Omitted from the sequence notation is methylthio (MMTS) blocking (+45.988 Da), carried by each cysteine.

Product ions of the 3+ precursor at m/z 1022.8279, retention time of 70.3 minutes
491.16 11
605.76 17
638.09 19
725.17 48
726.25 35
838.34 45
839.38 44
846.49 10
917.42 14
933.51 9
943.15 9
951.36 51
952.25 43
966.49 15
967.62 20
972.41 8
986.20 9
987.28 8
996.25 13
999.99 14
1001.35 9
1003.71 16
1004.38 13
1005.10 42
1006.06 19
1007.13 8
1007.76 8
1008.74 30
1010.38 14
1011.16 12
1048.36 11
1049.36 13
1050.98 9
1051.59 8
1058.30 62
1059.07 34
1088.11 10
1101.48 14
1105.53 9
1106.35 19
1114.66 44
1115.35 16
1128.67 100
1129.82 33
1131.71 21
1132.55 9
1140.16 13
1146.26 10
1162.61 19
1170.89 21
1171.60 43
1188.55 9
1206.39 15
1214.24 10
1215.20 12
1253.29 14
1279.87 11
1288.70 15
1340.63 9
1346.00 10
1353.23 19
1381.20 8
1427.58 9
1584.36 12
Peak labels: 491.16 = y4 or b4 | 638.09 = y5 | 725.17 = y6 | 838.34 = y7 | 951.36 = y8 | 999.99 = b18-H2O^2 | 1001.35 = b9-H2O | 1008.74 = b18^2 | 1058.30 = b19^2 | 1114.66 = b20^2 or b10-H2O | 1162.61 = b21-H2O^2 | 1171.60 = b21^2 | 1188.55 = y21^2 | 1215.20 = b22^2 | 1253.29 = y22^2 | 1288.70 = y23^2 or b23^2 | 1346.00 = y24^2 or b24^2 | 1427.58 = y25^2
Peptide: VLYDAEISQIHQ[+0.9840]SVTDTN[+0.9840]VILSM[+15.9949]DNSR
Assignment confidence: 30%
Alternatives: VLYDAEISQIHQ[+0.9840]SVTDTNVILSM[+15.9949]DNSR via the M+1 peak, probability 15%; VLYDAEISQ[+0.9840]IHQ[+0.9840]SVTDTNVILSM[+15.9949]DNSR, probability 10%; VLYDAEISQIHQ[+0.9840]SVTDTNVILSM[+15.9949]DN[+0.9840]SR, probability 10%
Neutral mass: 3065.462 Da

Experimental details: Species in the dataset: Caenorhabditis elegans and Homo sapiens. Sample conditions: material: whole worms; genotype: HA::PAQR-2 (endogenous tag); extract: anti-HA immunoprecipitate; method: Orbitrap Fusion, CID ion trap. The digesting enzyme was trypsin. The fragments were produced by CID. Fragment m/z values are accurate only to about 0.5.